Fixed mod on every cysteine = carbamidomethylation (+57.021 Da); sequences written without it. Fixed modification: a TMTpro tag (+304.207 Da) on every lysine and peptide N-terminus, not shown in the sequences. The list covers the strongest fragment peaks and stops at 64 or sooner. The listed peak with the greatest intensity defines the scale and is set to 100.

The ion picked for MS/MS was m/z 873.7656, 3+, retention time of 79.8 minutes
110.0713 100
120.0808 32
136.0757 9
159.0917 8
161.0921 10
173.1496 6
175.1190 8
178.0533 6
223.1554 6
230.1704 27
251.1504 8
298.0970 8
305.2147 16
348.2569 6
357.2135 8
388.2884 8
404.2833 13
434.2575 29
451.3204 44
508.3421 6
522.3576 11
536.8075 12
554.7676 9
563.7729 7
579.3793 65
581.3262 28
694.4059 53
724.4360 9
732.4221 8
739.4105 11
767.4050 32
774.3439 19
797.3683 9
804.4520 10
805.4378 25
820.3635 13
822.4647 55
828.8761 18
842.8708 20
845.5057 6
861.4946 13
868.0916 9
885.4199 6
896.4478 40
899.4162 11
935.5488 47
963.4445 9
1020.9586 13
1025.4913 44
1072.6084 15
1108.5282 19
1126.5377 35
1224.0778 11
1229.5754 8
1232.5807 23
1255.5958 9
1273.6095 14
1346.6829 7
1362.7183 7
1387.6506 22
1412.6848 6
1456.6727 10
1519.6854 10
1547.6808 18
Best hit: EFWEETFNCHLQDGAK [very high, 99%]
Modifications: only the fixed ones | Formula: C105[13C]14H173N25[15N]4O35S | Calculated monoisotopic mass: 2618.2721 Da | Precursor mass error: +1.1 ppm | Explained intensity: 76% | Cleavages seen: 15 of 15 | Source protein: Extracellular calcium-sensing receptor (Casr, Q9QY96) | Neutral mass: 2618.275 Da
Fragment ions: y(1)+ = 451.32; y(2)+ = 522.36; y(3)+ = 579.38; y(4)+ = 694.41; y(5)+ = 822.46; y(6)+ = 935.55; y(7)+ = 1072.61; y(7)++ = 536.81; y(9)+ = 1346.68; b(1)+ = 434.26; b(2)+ = 581.33; b(3)+ = 767.41; b(4)+ = 896.45; b(5)+ = 1025.49; b(6)+ = 1126.54; b(7)+ = 1273.61; b(8)+ = 1387.65; b(9)+ = 1547.68; b(10)++ = 842.87; b(11)++ = 899.42; b(12)++ = 963.44; b(13)++ = 1020.96; y(5)-H2O+ = 804.45; y(5)-NH3+ = 805.44; b(6)-H2O+ = 1108.53; b(7)-H2O+ = 1255.60; a(3)+ = 739.41; a(9)+ = 1519.69; prec-NH3+++ = 868.09; HL-CO internal = 223.16; HL internal = 251.15; CH internal = 298.10; Imm-H = 110.07; Imm-F = 120.08; Imm-W = 159.09; cleaved tag = 305.21

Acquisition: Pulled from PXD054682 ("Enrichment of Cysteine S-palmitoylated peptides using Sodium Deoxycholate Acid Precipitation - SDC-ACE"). Species listed for the study: Acyrthosiphon pisum and Mus musculus. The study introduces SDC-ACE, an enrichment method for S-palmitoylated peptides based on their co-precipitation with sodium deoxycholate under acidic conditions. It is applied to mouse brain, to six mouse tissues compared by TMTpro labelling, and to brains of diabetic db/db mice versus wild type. Experimental condition: material: tissue membrane protein fraction (pooled TMT mix of six tissues); tmt channels: kidney, heart, brain, liver, brown adipose tissue, white adipose tissue (2 replicates each), tissue mixture; extract: SDC-ACE enriched de-palmitoylated peptides; method: TMTpro labelling, high pH RP fractionation, Orbitrap Exploris 480, HCD; fraction: high pH fraction 05. Proteolysis was carried out with trypsin. Fragment ions were generated by HCD.